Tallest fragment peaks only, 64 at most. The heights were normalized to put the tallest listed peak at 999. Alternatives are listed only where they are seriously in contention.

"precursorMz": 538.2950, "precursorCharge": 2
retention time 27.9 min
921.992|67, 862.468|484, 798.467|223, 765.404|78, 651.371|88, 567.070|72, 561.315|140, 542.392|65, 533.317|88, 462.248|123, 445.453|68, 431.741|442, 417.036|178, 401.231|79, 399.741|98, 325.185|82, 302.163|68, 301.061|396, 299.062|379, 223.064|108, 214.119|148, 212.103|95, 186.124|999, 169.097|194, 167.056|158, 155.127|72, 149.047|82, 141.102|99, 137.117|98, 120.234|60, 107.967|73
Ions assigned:
- 155.127: y1
- 302.163: y2
- 401.231: y3
- 651.371: y5
- 862.468: y7
- 431.741: y7++
- 214.119: b2
- 137.117: y1-H2O
- 798.467: y7-CH4SO
- 399.741: y7-CH4SO++
- 186.124: a2
- 212.103: internal PN
- 325.185: internal PNL
- 462.248: internal PNLH
- 561.315: internal PNLHV
Best candidate: NVPNLHVM[Oxidation]K[Label:13C(6)15N(2)] 99%
Monoisotopic mass: 1074.5735 Da; Explained intensity: 60%; Backbone bonds with an ion: 5 of 8; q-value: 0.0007

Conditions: Sample from Homo sapiens. Conditions of this sample: strain: MKN-45; material: cells; health: stomach cancer; fraction: fraction 7. Digest: trypsin. Peptides were fragmented with HCD and the spectra were recorded on Q Exactive.